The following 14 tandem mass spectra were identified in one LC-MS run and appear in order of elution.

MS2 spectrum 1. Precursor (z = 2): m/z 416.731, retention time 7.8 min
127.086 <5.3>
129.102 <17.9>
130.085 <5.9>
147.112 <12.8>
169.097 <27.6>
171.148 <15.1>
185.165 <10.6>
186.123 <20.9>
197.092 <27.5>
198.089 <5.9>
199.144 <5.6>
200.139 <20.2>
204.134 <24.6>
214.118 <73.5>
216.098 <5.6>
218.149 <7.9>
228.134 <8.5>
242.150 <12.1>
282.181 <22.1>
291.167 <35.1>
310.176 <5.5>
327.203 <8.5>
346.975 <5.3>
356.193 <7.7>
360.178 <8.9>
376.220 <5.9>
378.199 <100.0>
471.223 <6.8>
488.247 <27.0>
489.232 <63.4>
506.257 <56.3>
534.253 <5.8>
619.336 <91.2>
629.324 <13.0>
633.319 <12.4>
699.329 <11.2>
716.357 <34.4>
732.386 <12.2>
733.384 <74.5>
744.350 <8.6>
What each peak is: 147.11 (y1 +K) | 204.13 (y2 +G) | 291.17 (y3 +S) | 378.20 (y4 +S) | 506.26 (y5 +Q) | 619.34 (y6 +I) | 310.18 (y6²⁺) | 733.38 (y7 +N) | 214.12 (b2 +VN) | 327.20 (b3 +I) | 629.32 (b6 +QSS) | 129.10 (y1-H2O) | 130.09 (y1-NH3) | 488.25 (y5-H2O) | 489.23 (y5-NH3) | 716.36 (y7-NH3) | 197.09 (b2-NH3) | 186.12 (a2) | 198.09 (int(QS-H2O)) | 200.14 (int(NI-CO)) | 216.10 (int(QS)) | 228.13 (int(NI)) | 242.15 (int(IQ)) | 356.19 (int(NIQ))
Best hit: VNIQSSGK
Est. probability: 99%
Explained intensity: 81%
Residues the ladder does not order: none

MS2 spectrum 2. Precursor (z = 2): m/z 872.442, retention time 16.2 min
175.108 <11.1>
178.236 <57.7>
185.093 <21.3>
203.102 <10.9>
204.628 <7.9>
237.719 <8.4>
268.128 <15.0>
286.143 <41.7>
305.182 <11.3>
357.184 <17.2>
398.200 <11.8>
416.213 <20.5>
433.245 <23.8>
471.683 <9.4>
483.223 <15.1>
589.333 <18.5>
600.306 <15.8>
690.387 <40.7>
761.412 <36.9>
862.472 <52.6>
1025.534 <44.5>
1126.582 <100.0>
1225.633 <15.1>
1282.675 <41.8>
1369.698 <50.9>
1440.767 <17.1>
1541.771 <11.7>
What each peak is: 305.18 (y3 +SAK) | 433.25 (y4 +Q) | 589.33 (y6 +GV) | 690.39 (y7 +T) | 761.41 (y8 +A) | 862.47 (y9 +T) | 1025.53 (y10 +Y) | 1126.58 (y11 +T) | 1225.63 (y12 +V) | 1282.68 (y13 +G) | 1369.70 (y14 +S) | 1440.77 (y15 +A) | 1541.77 (y16 +T) | 203.10 (b2 +TT) | 416.21 (y4-NH3) | 185.09 (b2-H2O) | 286.14 (b3-H2O) | 357.18 (b4-H2O) | 600.31 (b7-H2O) | 175.11 (a2)
Best hit: TTTASGVTYTATGVQSAK
Est. probability: 99%
Explained intensity: 83%
Residues the ladder does not order: G13-V14, S16-K18

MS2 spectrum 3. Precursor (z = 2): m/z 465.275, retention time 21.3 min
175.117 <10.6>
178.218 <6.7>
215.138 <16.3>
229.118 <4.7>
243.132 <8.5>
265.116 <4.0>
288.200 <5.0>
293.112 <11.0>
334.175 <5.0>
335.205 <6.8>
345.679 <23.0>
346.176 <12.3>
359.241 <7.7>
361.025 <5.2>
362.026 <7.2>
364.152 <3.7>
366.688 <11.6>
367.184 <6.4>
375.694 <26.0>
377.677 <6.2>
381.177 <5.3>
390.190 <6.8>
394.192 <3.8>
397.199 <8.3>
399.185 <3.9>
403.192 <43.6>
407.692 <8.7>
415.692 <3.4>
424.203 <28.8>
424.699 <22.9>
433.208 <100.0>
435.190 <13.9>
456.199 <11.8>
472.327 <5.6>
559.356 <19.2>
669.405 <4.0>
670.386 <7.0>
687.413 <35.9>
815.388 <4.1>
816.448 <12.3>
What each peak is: 175.12 (y1 +R) | 288.20 (y2 +L) | 359.24 (y3 +A) | 472.33 (y4 +L) | 559.36 (y5 +S) | 687.41 (y6 +Q) | 816.45 (y7 +E) | 243.13 (b2 +LE) | 669.41 (y6-H2O) | 670.39 (y6-NH3) | 335.21 (y6-H2O²⁺) | 215.14 (a2)
Best hit: LEQSLALR
Est. probability: 99%
Explained intensity: 26%
Residues the ladder does not order: none

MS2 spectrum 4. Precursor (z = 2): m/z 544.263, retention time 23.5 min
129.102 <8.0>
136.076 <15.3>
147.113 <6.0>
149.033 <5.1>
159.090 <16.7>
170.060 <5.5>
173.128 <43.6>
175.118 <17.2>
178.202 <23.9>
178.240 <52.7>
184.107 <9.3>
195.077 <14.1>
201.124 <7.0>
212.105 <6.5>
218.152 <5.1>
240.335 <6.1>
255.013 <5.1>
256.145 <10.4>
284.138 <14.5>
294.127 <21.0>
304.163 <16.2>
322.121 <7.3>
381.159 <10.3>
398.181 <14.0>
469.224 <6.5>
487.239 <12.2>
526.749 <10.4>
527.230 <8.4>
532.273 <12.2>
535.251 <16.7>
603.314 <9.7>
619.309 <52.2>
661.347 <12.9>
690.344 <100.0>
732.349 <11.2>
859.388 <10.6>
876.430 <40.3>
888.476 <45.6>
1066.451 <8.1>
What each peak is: 175.12 (y1 +R) | 304.16 (y2 +E) | 532.27 (y4 +VE) | 619.31 (y5 +S) | 690.34 (y6 +A) | 876.43 (y7 +W) | 487.24 (y8²⁺ +P) | 212.11 (b2 +NP) | 398.18 (b3 +W) | 469.22 (b4 +A) | 859.39 (y7-NH3) | 195.08 (b2-NH3) | 381.16 (b3-NH3) | 184.11 (a2) | 535.25 (precursor-H2O²⁺) | 159.09 (immonium W)
Best hit: NPWASVEER
Est. probability: 99%
Explained intensity: 51%
Residues the ladder does not order: V6-E7

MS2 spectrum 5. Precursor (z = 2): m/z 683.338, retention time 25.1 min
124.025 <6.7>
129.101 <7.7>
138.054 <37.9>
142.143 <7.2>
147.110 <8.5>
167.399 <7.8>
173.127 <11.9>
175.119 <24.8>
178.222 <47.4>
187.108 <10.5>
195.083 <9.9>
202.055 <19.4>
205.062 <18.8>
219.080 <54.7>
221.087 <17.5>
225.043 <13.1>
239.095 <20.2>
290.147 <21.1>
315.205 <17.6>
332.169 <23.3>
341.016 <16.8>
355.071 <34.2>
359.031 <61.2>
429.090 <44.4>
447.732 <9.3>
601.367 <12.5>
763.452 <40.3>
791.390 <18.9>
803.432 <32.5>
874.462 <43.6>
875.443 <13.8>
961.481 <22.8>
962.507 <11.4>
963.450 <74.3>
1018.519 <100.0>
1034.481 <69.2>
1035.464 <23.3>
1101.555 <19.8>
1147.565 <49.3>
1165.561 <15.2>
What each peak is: 175.12 (y1 +R) | 601.37 (y5) | 803.43 (y7 +SD) | 874.46 (y8 +A) | 961.48 (y9 +S) | 1018.52 (y10 +G) | 1165.56 (y11 +M(ox)) | 1101.56 (y11-CH4SO) | 173.13 (a2)
Best hit: VTM(ox)GSASDLEALR
Est. probability: 99%
Explained intensity: 26%
Residues the ladder does not order: V1-T2, S7-D8, L9-L12

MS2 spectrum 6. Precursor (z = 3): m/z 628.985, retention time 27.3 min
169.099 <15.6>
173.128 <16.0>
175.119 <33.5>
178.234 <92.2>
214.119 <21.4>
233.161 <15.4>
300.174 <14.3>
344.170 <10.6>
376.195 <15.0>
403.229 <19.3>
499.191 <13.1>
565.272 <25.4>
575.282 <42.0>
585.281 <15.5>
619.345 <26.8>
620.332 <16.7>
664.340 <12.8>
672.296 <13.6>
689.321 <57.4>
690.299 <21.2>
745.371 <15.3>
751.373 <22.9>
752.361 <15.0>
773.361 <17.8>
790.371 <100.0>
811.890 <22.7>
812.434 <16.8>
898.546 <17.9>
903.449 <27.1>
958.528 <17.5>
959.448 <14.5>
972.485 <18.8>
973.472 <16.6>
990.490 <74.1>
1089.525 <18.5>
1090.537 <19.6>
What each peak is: 175.12 (y1 +R) | 403.23 (y3 +LD) | 575.28 (y5 +GD) | 689.32 (y6 +N) | 790.37 (y7 +T) | 903.45 (y8 +L) | 990.49 (y9 +S) | 752.36 (y16²⁺) | 214.12 (b3 +AAA) | 672.30 (y6-NH3) | 972.49 (y9-H2O) | 973.47 (y9-NH3) | 169.10 (int(AP))
Best hit: AAAPAAGGAGTVSLTNGDLDR
Est. probability: 90%
Explained intensity: 49%
Residues the ladder does not order: P4-A5, A6-V12, G17-D18, L19-D20

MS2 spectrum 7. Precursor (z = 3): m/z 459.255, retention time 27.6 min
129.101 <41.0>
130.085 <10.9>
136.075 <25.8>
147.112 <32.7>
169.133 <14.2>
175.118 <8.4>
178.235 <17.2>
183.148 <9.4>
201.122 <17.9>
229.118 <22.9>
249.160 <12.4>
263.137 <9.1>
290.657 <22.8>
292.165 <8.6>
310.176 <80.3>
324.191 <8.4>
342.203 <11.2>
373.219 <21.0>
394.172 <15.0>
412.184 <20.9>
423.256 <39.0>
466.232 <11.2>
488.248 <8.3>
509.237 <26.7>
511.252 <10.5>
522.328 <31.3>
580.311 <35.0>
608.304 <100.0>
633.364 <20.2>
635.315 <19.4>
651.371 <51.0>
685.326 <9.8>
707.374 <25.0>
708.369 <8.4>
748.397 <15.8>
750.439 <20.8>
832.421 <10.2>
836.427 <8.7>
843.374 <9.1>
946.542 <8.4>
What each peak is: 147.11 (y1 +K) | 310.18 (y2 +Y) | 423.26 (y3 +L) | 522.33 (y4 +V) | 651.37 (y5 +E) | 750.44 (y6 +V) | 129.10 (y1-H2O) | 130.09 (y1-NH3) | 292.17 (y2-H2O) | 633.36 (y5-H2O) | 412.18 (b4-H2O) | 509.24 (b5-H2O) | 608.30 (b6-H2O) | 707.37 (b7-H2O) | 201.12 (int(VE-CO)) | 229.12 (int(VE)) | 324.19 (int(EVL-H2O)) | 342.20 (int(EVL)) | 136.08 (immonium Y)
Best hit: EGDKPVVEVLYK
Est. probability: 99%
Explained intensity: 68%
Residues the ladder does not order: E1-V6

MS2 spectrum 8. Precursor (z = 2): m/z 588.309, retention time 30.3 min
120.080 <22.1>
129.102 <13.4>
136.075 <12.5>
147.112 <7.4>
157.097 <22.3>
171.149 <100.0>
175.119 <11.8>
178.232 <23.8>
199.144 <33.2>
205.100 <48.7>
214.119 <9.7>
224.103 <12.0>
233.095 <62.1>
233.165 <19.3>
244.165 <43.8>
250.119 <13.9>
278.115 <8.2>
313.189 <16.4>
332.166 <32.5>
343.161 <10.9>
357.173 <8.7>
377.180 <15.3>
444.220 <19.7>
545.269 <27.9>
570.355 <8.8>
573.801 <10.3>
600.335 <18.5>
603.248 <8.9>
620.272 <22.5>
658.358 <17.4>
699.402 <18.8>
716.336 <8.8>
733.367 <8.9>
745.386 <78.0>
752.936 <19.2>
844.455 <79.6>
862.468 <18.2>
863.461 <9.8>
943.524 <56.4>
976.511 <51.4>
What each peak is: 175.12 (y1 +R) | 444.22 (y4 +GPD) | 545.27 (y5 +T) | 658.36 (y6 +L) | 745.39 (y7 +S) | 844.46 (y8 +V) | 943.52 (y9 +V) | 233.10 (b2 +TM) | 332.17 (b3 +V) | 205.10 (a2) | 171.15 (int(VV-CO)) | 199.14 (int(VV))
Best hit: TMVVSLTGPDR
Est. probability: 99%
Explained intensity: 55%
Residues the ladder does not order: T1-M2, G8-D10

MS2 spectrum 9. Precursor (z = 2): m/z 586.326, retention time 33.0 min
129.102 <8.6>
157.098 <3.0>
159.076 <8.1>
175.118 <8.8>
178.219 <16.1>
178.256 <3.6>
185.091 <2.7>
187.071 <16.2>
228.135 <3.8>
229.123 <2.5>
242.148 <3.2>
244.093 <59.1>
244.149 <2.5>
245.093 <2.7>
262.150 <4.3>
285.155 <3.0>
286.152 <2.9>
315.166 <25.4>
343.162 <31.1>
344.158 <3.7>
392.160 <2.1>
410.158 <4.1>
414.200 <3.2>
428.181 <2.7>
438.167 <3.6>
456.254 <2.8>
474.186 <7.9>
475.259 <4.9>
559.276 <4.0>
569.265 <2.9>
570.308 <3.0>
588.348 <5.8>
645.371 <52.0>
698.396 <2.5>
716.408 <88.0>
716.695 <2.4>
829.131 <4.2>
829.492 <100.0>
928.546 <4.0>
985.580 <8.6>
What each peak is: 175.12 (y1 +R) | 262.15 (y2 +S) | 475.26 (y4 +NV) | 588.35 (y5 +L) | 645.37 (y6 +G) | 716.41 (y7 +A) | 829.49 (y8 +I) | 928.55 (y9 +V) | 985.58 (y10 +G) | 187.07 (b2 +DA) | 244.09 (b3 +G) | 343.16 (b4 +V) | 456.25 (b5 +I) | 698.40 (y7-H2O) | 159.08 (a2) | 315.17 (a4) | 129.10 (int(GV-CO)) | 157.10 (int(GV)) | 228.14 (int(LN)) | 242.15 (int(IAG)) | 285.16 (int(GLN))
Best hit: DAGVIAGLNVSR
Est. probability: 99%
Explained intensity: 85%
Residues the ladder does not order: D1-A2, N9-V10

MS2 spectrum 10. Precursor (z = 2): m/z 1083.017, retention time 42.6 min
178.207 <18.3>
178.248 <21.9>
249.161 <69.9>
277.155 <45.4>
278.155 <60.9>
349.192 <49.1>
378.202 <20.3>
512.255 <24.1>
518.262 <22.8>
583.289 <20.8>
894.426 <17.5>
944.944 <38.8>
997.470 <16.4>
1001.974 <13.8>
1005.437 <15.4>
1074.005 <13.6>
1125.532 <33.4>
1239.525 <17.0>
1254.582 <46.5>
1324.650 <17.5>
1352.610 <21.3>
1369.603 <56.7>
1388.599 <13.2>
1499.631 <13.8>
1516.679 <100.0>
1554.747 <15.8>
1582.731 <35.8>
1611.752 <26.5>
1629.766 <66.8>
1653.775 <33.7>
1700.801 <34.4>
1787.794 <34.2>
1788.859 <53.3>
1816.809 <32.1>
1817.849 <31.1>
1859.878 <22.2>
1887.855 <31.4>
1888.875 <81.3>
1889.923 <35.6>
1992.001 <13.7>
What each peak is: 278.16 (y2 +MK) | 349.19 (y3 +A) | 512.26 (y4 +Y) | 583.29 (y5 +A) | 997.47 (y8 +REE) | 1125.53 (y9 +Q) | 1254.58 (y10 +E) | 1369.60 (y11 +D) | 1516.68 (y12 +F) | 1629.77 (y13 +L) | 1700.80 (y14 +A) | 1787.79 (y15 +S) | 894.43 (y15²⁺) | 1888.88 (y16 +T) | 944.94 (y16²⁺) | 277.16 (b2 +YL) | 378.20 (b3 +T) | 1324.65 (b11) | 1582.73 (b13 +EE) | 1653.78 (b14 +A) | 1816.81 (b15 +Y) | 1887.86 (b16 +A) | 1499.63 (y12-NH3) | 1611.75 (y13-H2O) | 518.26 (b5-H2O) | 249.16 (a2) | 1554.75 (a13) | 1859.88 (a16) | 1074.01 (precursor-H2O²⁺)
Best hit: YLTSALFDEQREEAYAMK
Est. probability: 99%
Explained intensity: 81%
Residues the ladder does not order: Y1-L2, M17-K18

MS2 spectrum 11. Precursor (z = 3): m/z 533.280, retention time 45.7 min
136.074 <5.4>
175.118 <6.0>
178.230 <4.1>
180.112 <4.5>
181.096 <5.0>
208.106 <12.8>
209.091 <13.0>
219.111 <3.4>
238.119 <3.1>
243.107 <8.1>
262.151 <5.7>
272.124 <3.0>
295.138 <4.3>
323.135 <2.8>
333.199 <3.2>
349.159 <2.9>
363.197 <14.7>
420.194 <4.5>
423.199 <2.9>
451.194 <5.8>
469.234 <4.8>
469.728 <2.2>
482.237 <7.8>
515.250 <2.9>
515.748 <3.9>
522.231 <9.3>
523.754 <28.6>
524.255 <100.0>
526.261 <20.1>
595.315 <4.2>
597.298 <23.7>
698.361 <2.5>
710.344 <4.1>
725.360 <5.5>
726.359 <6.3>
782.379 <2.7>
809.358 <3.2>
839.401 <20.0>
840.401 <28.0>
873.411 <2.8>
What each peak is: 175.12 (y1 +R) | 482.24 (y4 +GSY) | 595.32 (y5 +I) | 710.34 (y6 +D) | 873.41 (y7 +Y) | 136.07 (immonium Y)
Best hit: LLAAEGVAYDIGSYR
Est. probability: 90%
Explained intensity: 8%
Residues the ladder does not order: L1-A8, G12-Y14

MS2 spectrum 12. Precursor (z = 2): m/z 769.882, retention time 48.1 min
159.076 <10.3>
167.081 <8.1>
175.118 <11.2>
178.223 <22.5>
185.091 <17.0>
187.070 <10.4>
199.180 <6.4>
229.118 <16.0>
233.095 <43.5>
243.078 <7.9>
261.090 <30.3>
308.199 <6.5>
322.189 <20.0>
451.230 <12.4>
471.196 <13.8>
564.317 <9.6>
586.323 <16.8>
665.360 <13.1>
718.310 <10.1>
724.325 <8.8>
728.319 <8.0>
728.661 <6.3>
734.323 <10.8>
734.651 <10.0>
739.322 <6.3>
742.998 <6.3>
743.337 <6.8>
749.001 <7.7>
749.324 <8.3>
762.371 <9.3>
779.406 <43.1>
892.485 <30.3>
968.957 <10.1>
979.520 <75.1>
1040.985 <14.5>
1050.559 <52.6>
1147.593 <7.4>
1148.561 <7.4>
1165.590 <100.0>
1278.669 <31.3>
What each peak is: 175.12 (y1 +R) | 322.19 (y2 +F) | 451.23 (y3 +E) | 564.32 (y4 +I) | 665.36 (y5 +T) | 779.41 (y6 +N) | 892.49 (y7 +L) | 979.52 (y8 +S) | 1050.56 (y9 +A) | 1165.59 (y10 +D) | 1278.67 (y11 +I) | 261.09 (b2 +EM) | 762.37 (y6-NH3) | 1148.56 (y10-NH3) | 243.08 (b2-H2O) | 471.20 (b4-H2O) | 233.10 (a2) | 159.08 (int(AS)) | 187.07 (int(DA)) | 229.12 (int(ID))
Best hit: EMIDASLNTIEFR
Est. probability: 99%
Explained intensity: 73%
Residues the ladder does not order: E1-M2

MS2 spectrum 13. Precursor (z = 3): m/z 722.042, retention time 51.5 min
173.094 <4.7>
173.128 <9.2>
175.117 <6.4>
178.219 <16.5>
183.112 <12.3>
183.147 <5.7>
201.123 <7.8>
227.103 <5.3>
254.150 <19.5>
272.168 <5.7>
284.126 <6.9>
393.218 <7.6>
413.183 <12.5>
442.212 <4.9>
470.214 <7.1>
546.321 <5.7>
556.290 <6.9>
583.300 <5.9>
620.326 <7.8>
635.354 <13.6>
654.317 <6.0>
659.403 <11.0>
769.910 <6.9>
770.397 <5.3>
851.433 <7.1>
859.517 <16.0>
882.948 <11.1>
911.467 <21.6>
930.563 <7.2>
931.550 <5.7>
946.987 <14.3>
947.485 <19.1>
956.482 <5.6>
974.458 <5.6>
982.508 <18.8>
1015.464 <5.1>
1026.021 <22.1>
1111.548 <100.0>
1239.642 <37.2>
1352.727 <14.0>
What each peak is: 175.12 (y1 +R) | 635.35 (y5) | 851.43 (y7 +TD) | 1111.55 (y9 +PY) | 1239.64 (y10 +K) | 620.33 (y10²⁺) | 1352.73 (y11 +I) | 769.91 (y12²⁺ +W) | 882.95 (y14²⁺ +PE) | 911.47 (y15²⁺ +G) | 946.99 (y16²⁺ +A) | 982.51 (y17²⁺ +A) | 1026.02 (y18²⁺ +S) | 201.12 (b2 +LS) | 183.11 (b2-H2O) | 254.15 (b3-H2O) | 173.13 (a2) | 227.10 (int(PE)) | 284.13 (int(GPE)) | 413.18 (int(PEW)) | 947.49 (y16²⁺ iso1)
Best hit: LSAAGPEWIKPYTDLEFAR
Est. probability: 99%
Explained intensity: 73%
Residues the ladder does not order: P6-E7, P11-Y12, T13-D14, L15-A18

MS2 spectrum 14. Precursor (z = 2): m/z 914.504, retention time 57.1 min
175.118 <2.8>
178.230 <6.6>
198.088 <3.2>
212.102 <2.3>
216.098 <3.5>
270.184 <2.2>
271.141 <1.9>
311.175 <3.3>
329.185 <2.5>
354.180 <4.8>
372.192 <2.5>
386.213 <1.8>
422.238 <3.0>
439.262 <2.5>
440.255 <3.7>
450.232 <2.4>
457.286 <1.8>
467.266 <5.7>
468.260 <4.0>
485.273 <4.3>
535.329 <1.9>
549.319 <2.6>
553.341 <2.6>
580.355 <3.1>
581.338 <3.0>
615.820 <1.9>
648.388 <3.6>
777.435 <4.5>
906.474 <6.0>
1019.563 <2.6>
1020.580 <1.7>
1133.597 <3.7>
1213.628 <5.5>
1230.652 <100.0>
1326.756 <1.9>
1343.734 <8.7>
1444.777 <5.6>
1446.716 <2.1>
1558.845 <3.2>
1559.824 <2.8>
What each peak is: 175.12 (y1 +R) | 549.32 (y4 +NIF) | 648.39 (y5 +V) | 777.44 (y6 +E) | 906.47 (y7 +E) | 1019.56 (y8 +I) | 1133.60 (y9 +N) | 1230.65 (y10 +P) | 615.82 (y10²⁺) | 1343.73 (y11 +L) | 1444.78 (y12 +T) | 1558.85 (y13 +N) | 270.18 (b3 +IGV) | 485.27 (b5 +NT) | 1213.63 (y10-NH3) | 467.27 (b5-H2O) | 580.36 (b6-H2O) | 581.34 (b6-NH3) | 198.09 (int(NT-H2O)) | 212.10 (int(PN)) | 216.10 (int(NT)) | 271.14 (int(GVN)) | 311.18 (int(NTL-H2O)) | 329.19 (int(NTL)) | 372.19 (int(GVNT))
Best hit: IGVNTLPNIEEVNIFR
Est. probability: 99%
Explained intensity: 81%
Residues the ladder does not order: I1-V3, N13-F15

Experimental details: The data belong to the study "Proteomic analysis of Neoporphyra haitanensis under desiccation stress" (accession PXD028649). The sample originates from Pyropia haitanensis. Sample details: material: thalli; treatment: desiccation to 5% relative water content. Digest: trypsin. Acquired on Orbitrap Fusion Lumos with HCD.